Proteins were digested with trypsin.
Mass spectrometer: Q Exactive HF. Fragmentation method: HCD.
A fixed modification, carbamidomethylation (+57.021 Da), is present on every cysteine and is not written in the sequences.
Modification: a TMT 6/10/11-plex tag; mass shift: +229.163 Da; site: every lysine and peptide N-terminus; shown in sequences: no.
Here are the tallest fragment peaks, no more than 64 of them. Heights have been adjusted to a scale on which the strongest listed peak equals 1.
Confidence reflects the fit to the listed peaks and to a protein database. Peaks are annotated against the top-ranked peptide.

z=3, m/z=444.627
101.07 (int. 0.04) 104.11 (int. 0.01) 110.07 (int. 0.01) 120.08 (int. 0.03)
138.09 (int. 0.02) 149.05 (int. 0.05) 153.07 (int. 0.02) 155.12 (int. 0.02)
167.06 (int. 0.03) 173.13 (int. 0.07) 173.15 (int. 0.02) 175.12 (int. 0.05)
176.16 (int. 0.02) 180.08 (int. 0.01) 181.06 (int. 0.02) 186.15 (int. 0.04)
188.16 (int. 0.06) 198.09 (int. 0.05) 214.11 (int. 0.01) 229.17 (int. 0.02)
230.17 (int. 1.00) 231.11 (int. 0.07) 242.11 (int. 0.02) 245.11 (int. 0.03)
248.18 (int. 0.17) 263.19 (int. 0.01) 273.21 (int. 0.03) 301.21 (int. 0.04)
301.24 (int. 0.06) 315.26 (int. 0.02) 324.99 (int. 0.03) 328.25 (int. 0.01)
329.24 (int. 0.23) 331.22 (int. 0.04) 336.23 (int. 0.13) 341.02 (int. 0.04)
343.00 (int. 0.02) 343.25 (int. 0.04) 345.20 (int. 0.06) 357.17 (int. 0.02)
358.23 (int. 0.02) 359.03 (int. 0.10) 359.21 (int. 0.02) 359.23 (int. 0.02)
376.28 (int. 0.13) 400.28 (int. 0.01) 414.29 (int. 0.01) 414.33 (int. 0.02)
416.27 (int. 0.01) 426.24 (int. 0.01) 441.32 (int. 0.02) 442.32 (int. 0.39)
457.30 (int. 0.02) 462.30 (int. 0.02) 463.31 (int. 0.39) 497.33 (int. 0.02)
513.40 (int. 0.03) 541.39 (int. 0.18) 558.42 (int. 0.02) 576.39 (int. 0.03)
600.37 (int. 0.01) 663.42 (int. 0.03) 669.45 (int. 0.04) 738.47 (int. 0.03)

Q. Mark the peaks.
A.
intact tag: 230.17
y2: 463.31
b2: 442.32
b1: 329.24
b3: 541.39
y1: 376.28
a1: 301.24
imm. Q: 101.07
b4: 669.45
y4: 663.42
b5-H2O: 738.47
a3: 513.40
y3: 576.39
a2: 414.33

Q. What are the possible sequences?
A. VLVQSISK
Probability: 0.99

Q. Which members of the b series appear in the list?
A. b1, b2, b3 and b4.